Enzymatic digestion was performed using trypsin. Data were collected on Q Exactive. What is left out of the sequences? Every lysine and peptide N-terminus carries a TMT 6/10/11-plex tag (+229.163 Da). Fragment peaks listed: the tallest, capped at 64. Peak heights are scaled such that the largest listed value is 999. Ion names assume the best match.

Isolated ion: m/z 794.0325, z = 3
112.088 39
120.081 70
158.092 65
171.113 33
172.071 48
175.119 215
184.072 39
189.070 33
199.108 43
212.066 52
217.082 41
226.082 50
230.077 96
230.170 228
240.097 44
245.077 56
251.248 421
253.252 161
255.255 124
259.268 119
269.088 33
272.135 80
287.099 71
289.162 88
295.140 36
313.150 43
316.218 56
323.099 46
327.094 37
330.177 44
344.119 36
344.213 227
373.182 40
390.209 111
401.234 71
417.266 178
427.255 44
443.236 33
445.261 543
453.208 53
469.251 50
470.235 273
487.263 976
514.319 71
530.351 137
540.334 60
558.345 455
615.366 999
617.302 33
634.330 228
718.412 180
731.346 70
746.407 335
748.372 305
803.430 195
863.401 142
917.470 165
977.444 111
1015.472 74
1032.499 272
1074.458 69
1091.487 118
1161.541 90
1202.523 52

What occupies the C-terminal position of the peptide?
R = arginine.

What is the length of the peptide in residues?
Length: 19 residues.

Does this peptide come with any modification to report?
No modifications to list.

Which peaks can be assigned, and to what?
* 175.119 = y1 +R
* 289.162 = y2 +N
* 390.209 = y3 +T
* 487.263 = y4 +P
* 634.330 = y5 +F
* 748.372 = y6 +N
* 863.401 = y7 +D
* 977.444 = y8 +N
* 1091.487 = y9 +N
* 344.213 = b1 +N
* 445.261 = b2 +T
* 558.345 = b3 +L
* 615.366 = b4 +G
* 746.407 = b5 +M
* 803.430 = b6 +G
* 917.470 = b7 +N
* 1032.499 = b8 +D
* 1161.541 = b9 +E
* 158.092 = y1-NH3
* 272.135 = y2-NH3
* 373.182 = y3-NH3
* 469.251 = y4-H2O
* 470.235 = y4-NH3
* 617.302 = y5-NH3
* 731.346 = y6-NH3
* 1074.458 = y9-NH3
* 1202.523 = y10-NH3
* 427.255 = b2-H2O
* 540.334 = b3-H2O
* 1015.472 = b8-NH3
* 316.218 = a1
* 417.266 = a2
* 530.351 = a3
* 718.412 = a5
* 171.113 = LG internal
* 172.071 = GN internal
* 189.070 = GM internal
* 199.108 = PT internal
* 217.082 = DE-CO internal
* 230.077 = ND internal
* 245.077 = DE internal
* 287.099 = GND internal
* 295.140 = PTN-H2O internal
* 313.150 = PTN internal
* 344.119 = NND internal
* 112.088 = imm(R-NH3)
* 120.081 = imm(F)
* 230.170 = intact tag

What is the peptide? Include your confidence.
NTLGMGNDEQNNDNFPTNR
Chance of being right: 99%

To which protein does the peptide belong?
Uncharacterized protein (KIW84_077064, A0A9D4W108, Pisum sativum), residues 125 to 143.

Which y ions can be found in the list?
y1, y2, y3, y4, y5, y6, y7, y8 and y9.